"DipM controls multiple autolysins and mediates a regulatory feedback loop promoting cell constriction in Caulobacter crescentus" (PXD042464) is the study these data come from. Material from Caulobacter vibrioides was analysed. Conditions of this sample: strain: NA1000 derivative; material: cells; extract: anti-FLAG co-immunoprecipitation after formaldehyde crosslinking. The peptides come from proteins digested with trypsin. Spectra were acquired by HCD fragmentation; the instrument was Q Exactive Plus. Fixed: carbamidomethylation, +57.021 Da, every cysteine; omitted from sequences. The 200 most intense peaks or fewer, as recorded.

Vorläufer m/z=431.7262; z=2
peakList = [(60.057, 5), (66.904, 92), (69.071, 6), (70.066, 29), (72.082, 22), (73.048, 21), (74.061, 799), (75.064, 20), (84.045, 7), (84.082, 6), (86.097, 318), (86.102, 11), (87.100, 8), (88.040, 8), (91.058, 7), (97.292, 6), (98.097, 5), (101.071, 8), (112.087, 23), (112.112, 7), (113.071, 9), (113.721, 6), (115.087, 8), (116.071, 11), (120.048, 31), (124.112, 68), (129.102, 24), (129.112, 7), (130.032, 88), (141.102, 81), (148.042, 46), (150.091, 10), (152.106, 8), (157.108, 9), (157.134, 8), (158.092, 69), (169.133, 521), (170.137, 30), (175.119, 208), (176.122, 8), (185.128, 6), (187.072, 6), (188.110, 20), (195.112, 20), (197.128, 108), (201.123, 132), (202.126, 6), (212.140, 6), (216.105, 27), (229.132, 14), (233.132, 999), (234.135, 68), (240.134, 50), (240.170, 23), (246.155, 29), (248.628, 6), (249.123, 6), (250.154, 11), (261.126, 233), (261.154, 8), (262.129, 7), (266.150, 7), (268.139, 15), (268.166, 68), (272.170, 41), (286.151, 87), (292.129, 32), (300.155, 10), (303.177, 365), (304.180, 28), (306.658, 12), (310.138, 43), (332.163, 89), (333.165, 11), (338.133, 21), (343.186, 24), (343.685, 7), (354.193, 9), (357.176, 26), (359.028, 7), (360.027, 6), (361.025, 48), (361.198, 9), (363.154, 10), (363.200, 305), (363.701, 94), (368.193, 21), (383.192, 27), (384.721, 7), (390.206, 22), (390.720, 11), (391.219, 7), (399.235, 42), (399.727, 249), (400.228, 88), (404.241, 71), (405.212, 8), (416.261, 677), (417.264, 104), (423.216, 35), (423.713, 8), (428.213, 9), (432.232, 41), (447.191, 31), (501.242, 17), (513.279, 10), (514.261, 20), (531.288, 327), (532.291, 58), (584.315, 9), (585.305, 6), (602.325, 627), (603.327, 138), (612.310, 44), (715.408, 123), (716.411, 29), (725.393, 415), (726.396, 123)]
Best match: M[Oxidation]LADIGAR
Match confidence: firm
Calculated monoisotopic mass: 861.4378 Da
Precursor mass error: +0.0 ppm
Backbone bonds with an ion: 7 of 7
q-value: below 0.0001
Organism: Caulobacter vibrioides
Precursor neutral mass: 861.438 Da
Order not fixed by the main ion series: none
Fragment assignments: 233.132 a2 | 416.261 y4 | 602.325 y6 | 303.177 y3 | 531.288 y5 | 86.097 immonium L/I | 399.727 precursor-64(2+) | 261.126 b2 | 175.119 y1 | 603.327 y6+i | 715.408 y7 | 197.128 b2-64 | 417.264 y4+i | 332.163 b3 | 400.228 precursor-64(2+)+i | 286.151 y3-17 | 158.092 y1-17 | 234.135 a2+i | 268.166 b3-64 | 532.291 y5+i | 399.235 y4-17 | 423.216 precursor-17(2+) | 447.191 b4 | 120.048 a1 | 716.411 y7+i | 246.155 y2 | 304.180 y3+i | 383.192 b4-64 | 357.176 internal ADIG | 112.087 immonium R-17 | 514.261 y5-17 | 229.132 y2-17 | 333.165 b3+i | 300.155 internal LAD | 513.279 y5-18 | 157.108 y1-18 | 584.315 y6-18 | 88.040 immonium D | 87.100 immonium L/I+i | 157.134 internal LA-28 | 423.713 precursor-17(2+)+i | 176.122 y1+i | 262.129 b2+i | 129.112 immonium R | 266.150 y5(2+) | 185.128 internal LA | 187.072 internal AD